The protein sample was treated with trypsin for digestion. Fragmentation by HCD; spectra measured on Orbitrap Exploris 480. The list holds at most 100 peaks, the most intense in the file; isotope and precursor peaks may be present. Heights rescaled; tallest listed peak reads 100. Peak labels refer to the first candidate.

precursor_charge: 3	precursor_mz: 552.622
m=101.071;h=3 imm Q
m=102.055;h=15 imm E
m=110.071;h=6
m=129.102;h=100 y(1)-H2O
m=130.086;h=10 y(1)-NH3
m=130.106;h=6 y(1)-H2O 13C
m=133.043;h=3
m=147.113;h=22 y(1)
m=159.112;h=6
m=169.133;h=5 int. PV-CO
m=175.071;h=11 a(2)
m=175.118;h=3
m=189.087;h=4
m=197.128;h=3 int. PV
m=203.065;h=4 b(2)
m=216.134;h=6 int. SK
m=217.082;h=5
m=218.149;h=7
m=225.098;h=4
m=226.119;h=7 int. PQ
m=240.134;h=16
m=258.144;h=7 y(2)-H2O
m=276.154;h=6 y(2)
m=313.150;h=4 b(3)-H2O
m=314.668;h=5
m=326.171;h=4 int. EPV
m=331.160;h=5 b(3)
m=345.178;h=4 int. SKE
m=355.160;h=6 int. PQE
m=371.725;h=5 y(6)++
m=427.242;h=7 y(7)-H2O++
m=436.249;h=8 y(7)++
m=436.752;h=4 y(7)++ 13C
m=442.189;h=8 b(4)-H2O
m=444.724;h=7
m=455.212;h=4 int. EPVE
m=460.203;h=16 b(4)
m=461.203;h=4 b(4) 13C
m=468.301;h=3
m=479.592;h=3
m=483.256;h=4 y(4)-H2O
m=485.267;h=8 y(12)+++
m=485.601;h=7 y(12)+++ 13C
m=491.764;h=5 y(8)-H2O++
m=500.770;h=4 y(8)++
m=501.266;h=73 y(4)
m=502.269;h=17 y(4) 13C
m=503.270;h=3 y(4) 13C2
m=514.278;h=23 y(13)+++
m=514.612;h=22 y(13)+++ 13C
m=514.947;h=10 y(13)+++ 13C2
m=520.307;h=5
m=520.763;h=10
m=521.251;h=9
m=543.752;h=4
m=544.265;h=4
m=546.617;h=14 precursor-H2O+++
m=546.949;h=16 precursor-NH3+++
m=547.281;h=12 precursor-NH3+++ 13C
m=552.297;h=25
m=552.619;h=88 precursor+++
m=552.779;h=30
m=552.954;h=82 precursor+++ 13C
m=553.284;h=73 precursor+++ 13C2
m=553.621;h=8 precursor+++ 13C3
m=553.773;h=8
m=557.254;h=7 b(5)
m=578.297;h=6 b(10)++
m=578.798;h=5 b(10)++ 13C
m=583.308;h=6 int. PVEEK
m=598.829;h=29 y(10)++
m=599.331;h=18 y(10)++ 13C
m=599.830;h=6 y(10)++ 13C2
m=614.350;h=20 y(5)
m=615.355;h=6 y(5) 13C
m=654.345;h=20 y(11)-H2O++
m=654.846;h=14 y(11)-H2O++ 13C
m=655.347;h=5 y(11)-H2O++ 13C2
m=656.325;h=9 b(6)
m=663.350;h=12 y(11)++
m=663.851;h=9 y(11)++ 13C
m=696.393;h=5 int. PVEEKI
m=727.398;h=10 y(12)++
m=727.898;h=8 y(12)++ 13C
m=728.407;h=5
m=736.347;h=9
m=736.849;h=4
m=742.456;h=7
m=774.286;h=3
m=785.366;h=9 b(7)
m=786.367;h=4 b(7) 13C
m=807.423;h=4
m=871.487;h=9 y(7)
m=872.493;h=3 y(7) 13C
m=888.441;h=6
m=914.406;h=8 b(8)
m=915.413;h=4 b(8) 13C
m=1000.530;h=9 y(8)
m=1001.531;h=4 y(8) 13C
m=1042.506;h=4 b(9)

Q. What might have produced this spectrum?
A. DSKEPVEEKIPQEK [99%]